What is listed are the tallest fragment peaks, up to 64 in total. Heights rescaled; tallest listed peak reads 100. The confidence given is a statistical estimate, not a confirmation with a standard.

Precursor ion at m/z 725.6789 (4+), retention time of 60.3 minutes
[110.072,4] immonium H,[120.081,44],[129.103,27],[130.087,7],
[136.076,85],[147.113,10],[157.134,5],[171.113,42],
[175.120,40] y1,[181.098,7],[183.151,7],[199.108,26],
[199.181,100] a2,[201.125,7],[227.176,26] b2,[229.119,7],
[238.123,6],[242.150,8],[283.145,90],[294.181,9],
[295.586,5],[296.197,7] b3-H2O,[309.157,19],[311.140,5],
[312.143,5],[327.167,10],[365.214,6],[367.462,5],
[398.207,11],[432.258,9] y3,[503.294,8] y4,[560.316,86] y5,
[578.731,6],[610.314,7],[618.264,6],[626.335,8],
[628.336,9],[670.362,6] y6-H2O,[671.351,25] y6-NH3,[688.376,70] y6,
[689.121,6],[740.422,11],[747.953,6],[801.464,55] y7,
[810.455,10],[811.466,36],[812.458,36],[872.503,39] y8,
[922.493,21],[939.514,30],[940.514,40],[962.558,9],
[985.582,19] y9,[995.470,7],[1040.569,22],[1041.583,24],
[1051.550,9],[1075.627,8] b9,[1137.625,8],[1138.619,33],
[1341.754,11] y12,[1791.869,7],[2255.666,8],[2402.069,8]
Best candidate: ILSILRHQNLLKELQDLALQGAKER
P(correct): 90%
Modifications: none | Molecular formula: C128H223N39O37 | Bonds covered: 11 of 24 | Source protein: Chromogranin-A (CHGA, P10645) | Position in protein: 66-90 | Order not shown by the fragments: S3-N9, L10-E13, L14-D16, K23-E24

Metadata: In terms of species, the sample is from Homo sapiens. Proteolysis: trypsin. Peptides were fragmented with HCD.